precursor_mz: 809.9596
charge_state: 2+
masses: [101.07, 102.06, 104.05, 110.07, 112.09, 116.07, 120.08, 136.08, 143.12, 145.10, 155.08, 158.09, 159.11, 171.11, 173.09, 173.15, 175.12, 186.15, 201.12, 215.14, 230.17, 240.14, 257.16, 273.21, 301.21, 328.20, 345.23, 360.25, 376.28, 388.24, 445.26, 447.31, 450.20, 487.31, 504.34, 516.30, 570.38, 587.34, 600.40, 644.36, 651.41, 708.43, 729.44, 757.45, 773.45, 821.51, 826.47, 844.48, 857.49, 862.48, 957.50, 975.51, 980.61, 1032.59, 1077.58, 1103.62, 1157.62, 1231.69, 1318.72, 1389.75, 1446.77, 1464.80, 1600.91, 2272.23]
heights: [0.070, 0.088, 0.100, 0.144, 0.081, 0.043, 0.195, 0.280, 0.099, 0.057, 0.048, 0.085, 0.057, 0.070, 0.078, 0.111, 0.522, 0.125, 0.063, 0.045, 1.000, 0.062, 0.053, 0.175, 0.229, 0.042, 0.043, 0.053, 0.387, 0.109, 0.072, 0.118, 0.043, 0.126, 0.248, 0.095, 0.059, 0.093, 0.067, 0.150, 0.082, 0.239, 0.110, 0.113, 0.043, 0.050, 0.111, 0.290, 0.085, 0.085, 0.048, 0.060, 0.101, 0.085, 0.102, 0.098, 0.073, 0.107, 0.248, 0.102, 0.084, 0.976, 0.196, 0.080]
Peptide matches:
* [+229.1629]-ASGAAGLSMLSVAVR (prob. 99%)
Formula: C66[13C]4H124N19[15N]O21S
Theoretical neutral mass: 1617.9075 Da
Precursor mass error: -1.8 ppm
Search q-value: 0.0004
Protein: NAD-glutamate dehydrogenase (gudB, Q0KBX7)
Species: Cupriavidus necator
Residues the ladder does not order: L10-V12, A13-V14
Matched peaks:
whole tag	230.17
y1	175.12
b8	844.48
y14	1318.72
b1	301.21
a1	273.21
b6	644.36
b7	757.45
b8-H2O	826.47
b2	388.24
y13	1231.69
imm(M)	104.05
y11	1103.62
b4	516.30
b5	587.34
y10	1032.59
y1-NH3	158.09
y8	862.48
imm(R-NH3)	112.09
b11-H2O	1157.62
b3	445.26
b9	975.51
a2	360.25
y2-NH3	257.16
b9-H2O	957.50
y3	345.23
y3-NH3	328.20

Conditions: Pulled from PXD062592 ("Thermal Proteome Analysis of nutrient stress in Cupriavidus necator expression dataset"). The biological material was derived from Cupriavidus necator H16. Sample conditions: strain: H16; material: cells. Enzyme used for proteolysis: trypsin. Recorded on Q Exactive. Fragment peaks have been charge-reduced to 1+ wherever their charge could be determined.